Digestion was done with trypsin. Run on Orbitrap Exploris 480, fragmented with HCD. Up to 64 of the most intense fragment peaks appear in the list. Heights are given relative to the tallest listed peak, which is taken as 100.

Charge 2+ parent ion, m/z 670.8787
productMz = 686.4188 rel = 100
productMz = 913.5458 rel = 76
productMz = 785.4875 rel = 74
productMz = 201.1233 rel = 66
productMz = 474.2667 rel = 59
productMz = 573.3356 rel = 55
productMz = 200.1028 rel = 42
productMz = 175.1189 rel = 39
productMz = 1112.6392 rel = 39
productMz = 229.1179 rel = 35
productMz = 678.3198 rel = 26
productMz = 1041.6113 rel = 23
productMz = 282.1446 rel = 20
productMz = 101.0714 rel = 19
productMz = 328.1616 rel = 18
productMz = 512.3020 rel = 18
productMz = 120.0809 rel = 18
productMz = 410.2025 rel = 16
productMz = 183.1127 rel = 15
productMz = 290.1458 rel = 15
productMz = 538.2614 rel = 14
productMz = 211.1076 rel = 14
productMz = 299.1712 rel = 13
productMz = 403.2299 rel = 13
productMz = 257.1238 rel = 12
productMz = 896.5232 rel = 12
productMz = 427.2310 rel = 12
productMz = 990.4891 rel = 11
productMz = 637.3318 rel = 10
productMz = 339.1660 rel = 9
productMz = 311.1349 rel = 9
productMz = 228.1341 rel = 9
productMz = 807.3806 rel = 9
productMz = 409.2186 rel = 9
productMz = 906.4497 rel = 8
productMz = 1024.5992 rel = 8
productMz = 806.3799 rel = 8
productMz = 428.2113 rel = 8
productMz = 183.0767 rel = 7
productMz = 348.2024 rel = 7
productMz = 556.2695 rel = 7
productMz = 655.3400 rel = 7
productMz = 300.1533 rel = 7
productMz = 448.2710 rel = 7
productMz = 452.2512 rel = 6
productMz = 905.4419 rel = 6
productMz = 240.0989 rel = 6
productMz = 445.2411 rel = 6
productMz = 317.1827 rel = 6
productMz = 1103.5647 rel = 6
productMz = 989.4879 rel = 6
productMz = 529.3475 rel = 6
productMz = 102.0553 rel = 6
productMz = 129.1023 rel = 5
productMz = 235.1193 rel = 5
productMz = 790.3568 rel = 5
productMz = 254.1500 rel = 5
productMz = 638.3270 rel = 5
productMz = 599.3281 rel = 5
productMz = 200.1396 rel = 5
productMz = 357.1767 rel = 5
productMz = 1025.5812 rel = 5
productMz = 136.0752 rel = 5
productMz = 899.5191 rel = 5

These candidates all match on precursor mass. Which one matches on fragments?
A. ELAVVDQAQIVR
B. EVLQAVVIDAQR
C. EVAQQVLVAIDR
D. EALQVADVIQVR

EVAQQVLVAIDR (C). Match counts for b and y ions: 2 for A, 3 for B, 15 for C and 2 for D.

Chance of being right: 0.99
Annotated peaks: 175.1189: y1 +R, 290.1458: y2 +D, 403.2299: y3 +I, 474.2667: y4 +A, 573.3356: y5 +V, 686.4188: y6 +L, 785.4875: y7 +V, 913.5458: y8 +Q, 1041.6113: y9 +Q, 1112.6392: y10 +A, 229.1179: b2 +EV, 300.1533: b3 +A, 428.2113: b4 +Q, 556.2695: b5 +Q, 655.3400: b6 +V, 896.5232: y8-NH3, 448.2710: y8-H2O++, 512.3020: y9-H2O++, 211.1076: b2-H2O, 282.1446: b3-H2O, 410.2025: b4-H2O, 538.2614: b5-H2O, 637.3318: b6-H2O, 102.0553: a1, 201.1233: a2, 200.1028: int. AQ, 200.1396: int. QV-CO, 228.1341: int. QV, 257.1238: int. QQ, 299.1712: int. VAQ, 328.1616: int. AQQ, 427.2310: int. VAQQ, 101.0714: imm. Q
Likely co-fragmented peptide: HPIPPGFGDALVQPGDYAR (3+), giving 235.1193: b2, 348.2024: b3, 409.2186: y3, 599.3281: b6, 678.3198: y6, 806.3799: y7, 905.4419: y8, 989.4879: b10